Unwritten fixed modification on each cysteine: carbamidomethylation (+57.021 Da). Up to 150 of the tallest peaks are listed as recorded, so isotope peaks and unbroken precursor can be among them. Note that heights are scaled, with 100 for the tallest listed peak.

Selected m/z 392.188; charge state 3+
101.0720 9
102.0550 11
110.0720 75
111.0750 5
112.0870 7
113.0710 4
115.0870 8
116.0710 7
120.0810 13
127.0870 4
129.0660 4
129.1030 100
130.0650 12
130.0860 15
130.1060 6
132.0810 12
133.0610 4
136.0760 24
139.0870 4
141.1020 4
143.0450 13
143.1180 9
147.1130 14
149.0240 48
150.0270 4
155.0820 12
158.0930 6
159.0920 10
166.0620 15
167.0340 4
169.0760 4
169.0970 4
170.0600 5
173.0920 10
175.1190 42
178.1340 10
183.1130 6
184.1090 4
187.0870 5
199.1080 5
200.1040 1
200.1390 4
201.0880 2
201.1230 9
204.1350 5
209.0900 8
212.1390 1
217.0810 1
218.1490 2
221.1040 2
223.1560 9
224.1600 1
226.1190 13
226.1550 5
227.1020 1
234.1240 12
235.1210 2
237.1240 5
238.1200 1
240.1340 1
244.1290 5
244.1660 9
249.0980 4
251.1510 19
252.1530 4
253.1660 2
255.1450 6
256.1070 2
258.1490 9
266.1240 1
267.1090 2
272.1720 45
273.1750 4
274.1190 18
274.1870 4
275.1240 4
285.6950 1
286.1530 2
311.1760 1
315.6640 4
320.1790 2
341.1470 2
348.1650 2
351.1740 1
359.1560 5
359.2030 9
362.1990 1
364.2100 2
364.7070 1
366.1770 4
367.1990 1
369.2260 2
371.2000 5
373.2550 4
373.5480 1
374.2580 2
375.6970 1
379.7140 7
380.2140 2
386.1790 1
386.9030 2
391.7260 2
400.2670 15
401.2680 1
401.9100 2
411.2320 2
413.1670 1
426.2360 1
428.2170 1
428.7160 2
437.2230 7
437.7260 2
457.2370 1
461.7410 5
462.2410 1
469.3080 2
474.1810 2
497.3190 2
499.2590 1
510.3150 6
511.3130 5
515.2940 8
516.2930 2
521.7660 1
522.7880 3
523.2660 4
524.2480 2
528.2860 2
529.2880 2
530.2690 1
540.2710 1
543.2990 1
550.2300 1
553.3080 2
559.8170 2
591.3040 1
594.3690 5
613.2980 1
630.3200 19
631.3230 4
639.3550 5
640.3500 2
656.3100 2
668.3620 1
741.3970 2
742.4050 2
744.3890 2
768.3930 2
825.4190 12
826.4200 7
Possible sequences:
1. DWDKDDKPR (confidence 0.99)
Mods: none
Chemical formula: C50H75N15O18
Explained intensity: 24%
Protein's organism: Neurospora crassa
Neutral mass: 1173.542 Da
Order not shown by the fragments: none
Labelled peaks: 175.1190: y1; 272.1720: y2; 400.2670: y3; 515.2940: y4; 258.1490: y4^2+; 630.3200: y5; 315.6640: y5^2+; 379.7140: y6^2+; 437.2230: y7^2+; 530.2690: y8^2+; 158.0930: y1-17; 255.1450: y2-17; 613.2980: y5-17; 371.2000: y6-17^2+; 428.2170: y7-18^2+; 428.7160: y7-17^2+; 274.1190: a2; 359.1560: DKD internal; 474.1810: DKDD internal; 112.0870: immonium R-17; 159.0920: immonium W; 273.1750: y2 isotope; 275.1240: a2 isotope; 380.2140: y6^2+ isotope; 401.2680: y3 isotope; 437.7260: y7^2+ isotope; 516.2930: y4 isotope; 631.3230: y5 isotope

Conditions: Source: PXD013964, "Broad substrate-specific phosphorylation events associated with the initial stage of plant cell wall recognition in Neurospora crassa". Sampled organism(s): Neurospora crassa. The sample: strain: FGSC 2489; genotype: wild type; medium: Vogel's salts, pre-grown on 2% sucrose; treatment: D-galacturonic acid + L-rhamnose; dose: 1 mM each; time: 2 minute. The peptides result from digestion with trypsin. Instrument of acquisition: Q Exactive.